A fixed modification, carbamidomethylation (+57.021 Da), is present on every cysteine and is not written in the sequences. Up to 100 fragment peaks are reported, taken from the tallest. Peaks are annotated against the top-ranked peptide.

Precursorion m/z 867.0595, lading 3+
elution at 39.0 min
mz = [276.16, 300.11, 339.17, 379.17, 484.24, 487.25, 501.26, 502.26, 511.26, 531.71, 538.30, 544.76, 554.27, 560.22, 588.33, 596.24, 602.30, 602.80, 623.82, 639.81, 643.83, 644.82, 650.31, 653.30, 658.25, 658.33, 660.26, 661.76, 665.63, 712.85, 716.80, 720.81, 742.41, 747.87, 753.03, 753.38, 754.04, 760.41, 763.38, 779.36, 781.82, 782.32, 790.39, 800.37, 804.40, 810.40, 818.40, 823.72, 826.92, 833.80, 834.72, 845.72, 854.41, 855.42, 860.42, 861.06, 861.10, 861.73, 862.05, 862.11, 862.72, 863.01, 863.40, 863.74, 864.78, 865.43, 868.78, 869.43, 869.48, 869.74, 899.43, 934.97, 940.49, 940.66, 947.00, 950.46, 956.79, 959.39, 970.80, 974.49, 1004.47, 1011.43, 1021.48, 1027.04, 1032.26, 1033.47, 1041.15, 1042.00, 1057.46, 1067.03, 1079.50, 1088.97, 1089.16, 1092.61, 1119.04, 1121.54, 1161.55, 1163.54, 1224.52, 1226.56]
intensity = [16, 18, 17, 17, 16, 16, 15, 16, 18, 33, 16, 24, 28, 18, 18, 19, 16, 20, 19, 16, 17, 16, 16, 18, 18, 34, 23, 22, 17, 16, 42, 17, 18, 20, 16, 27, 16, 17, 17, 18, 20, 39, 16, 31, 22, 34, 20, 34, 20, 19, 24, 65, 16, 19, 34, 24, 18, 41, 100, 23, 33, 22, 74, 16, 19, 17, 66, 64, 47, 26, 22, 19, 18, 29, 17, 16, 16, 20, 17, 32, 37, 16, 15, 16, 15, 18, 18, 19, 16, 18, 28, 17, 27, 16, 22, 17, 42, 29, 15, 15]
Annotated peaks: 1226.56 y21²⁺ | 531.71 b9²⁺ | 596.24 b10²⁺ | 660.26 b11²⁺ | 716.80 b12²⁺ | 959.39 b16²⁺ | 511.26 y9-NH3²⁺ | 845.72 precursor-CH4SO³⁺ | 861.06 precursor-H2O³⁺
Top candidate: M(+15.99)MSGHTTYHEQLENELASFVMK (confidence 0.80) or MM(+15.99)SGHTTYHEQLENELASFVMK (confidence 0.10)
Neutral mass: 2598.157 Da

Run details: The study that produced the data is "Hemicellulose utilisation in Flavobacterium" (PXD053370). Source species: Flavobacterium sp. F52. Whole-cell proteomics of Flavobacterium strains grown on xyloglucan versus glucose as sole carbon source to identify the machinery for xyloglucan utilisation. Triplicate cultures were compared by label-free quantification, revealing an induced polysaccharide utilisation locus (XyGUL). Sample conditions: strain: DSM2064 (UW101); material: whole cells; medium: minimal A medium with xyloglucan. enzyme=trypsin. Acquisition instrument: Orbitrap Fusion.